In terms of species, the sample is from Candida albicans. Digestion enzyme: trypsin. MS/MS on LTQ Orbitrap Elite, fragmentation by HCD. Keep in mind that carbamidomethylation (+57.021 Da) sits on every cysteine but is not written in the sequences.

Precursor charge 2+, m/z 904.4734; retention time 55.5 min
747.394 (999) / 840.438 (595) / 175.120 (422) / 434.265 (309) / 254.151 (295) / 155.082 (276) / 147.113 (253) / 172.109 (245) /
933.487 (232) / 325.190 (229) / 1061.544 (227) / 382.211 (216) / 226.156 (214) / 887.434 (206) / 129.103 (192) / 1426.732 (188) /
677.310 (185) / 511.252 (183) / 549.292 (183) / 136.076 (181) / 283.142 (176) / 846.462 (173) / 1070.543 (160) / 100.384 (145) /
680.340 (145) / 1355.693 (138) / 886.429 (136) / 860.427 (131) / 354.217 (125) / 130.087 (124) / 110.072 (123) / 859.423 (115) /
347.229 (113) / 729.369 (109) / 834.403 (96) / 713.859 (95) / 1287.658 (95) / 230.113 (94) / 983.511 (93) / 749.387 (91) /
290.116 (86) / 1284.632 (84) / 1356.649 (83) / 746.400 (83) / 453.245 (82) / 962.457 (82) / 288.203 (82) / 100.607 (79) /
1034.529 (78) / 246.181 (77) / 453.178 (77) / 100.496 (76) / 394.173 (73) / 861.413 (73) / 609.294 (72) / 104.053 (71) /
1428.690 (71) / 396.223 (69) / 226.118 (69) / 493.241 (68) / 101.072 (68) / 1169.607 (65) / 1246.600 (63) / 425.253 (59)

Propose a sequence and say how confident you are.
GAPGVAADVSHVPTN[+0.9840]STVK (90%)

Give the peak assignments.
101.072 is a2, 110.072 is immonium H, 129.103 is y1-H2O, 130.087 is y1-NH3, 147.113 is y1, 155.082 is int PG, 226.118 is b3, 246.181 is y2, 254.151 is int PGV, 283.142 is b4, 325.190 is int APGV, 347.229 is y3, 354.217 is a5, 382.211 is b5, 396.223 is int PGVAA, 425.253 is a6, 434.265 is y4, 453.245 is b6, 511.252 is int PGVAAD, 549.292 is y5, 713.859 is y14++, 729.369 is y7-H2O, 747.394 is y7, 840.438 is y17++, 846.462 is y8, 962.457 is b11, 983.511 is y9, 1061.544 is b12, 1070.543 is y10, 1169.607 is y11, 1284.632 is y12, 1355.693 is y13, 1356.649 is b15-H2O, 1426.732 is y14

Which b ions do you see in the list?
b3, b4, b5, b6, b11 and b12.